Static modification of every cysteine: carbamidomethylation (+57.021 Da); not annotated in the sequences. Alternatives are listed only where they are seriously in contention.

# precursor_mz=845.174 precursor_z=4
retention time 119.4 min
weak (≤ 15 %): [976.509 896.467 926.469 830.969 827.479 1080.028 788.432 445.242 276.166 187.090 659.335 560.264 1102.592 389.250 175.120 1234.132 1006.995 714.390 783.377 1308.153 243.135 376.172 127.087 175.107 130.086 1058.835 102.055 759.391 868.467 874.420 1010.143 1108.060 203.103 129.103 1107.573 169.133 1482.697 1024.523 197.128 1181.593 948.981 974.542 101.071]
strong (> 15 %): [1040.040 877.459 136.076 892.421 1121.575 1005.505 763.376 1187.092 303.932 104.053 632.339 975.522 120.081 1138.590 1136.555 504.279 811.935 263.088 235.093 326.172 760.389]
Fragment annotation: 1040.040 = b17++; 877.459 = b14++; 136.076 = immonium Y; 892.421 = y7; 1121.575 = b18++; 1005.505 = y8; 763.376 = y6; 1187.092 = b19++; 104.053 = immonium M; 632.339 = y5; 975.522 = b16++; 1136.555 = y9; 504.279 = y4; 811.935 = b13++; 326.172 = int. PVE; 276.166 = y2; 560.264 = y9-NH3++; 389.250 = y3; 175.120 = y1; 1308.153 = b21++; 243.135 = int. LE; 102.055 = immonium E; 874.420 = y7-H2O; 169.133 = int. PV-CO; 197.128 = int. PV; 101.071 = immonium Q
ID: VRPDTIIQVWREEMPVEYMLEMQDITR 99%
PTMs: none
Molecular formula: C148H237N39O45S3
Intensity explained: 63%
Bond coverage: 13 of 26
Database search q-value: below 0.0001
Protein: Beta-hexosaminidase subunit alpha (Hexa, P29416)
Position in protein: 382-408
Species: Mus musculus
Residues whose order the peaks leave open: V1-E13, P15-V16

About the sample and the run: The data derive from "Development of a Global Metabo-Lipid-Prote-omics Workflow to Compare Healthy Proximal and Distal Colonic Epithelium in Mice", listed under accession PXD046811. The sample was obtained from Mus musculus. Sample details: genotype: wild type; health: healthy. Proteins were subjected to digestion with trypsin. Mass spectrometer Q Exactive HF-X, fragmentation HCD.